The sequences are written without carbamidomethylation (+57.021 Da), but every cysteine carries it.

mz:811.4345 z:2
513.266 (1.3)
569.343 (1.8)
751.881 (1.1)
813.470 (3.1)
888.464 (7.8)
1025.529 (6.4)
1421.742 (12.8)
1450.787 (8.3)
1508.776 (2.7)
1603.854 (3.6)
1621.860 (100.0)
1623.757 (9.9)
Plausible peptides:
1. LSPWIHPDSK[hydroxyisobutyryl]VEK - long shot
2. LSPWIHPDSKVEK[hydroxyisobutyryl] - long shot
What each peak is under the best match:
y8^2+	513.266
y7	888.464
y8	1025.529
y11	1421.742
y12	1508.776
prec	1621.860

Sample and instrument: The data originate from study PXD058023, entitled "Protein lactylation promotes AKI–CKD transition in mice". Source organism: Mus musculus. Sample details: material: kidney. Peptides were produced with trypsin as the protease. Acquisition instrument: timsTOF Pro. Peaks come from MaxQuant's processed lists, in which most multiply charged fragments are given as 1+.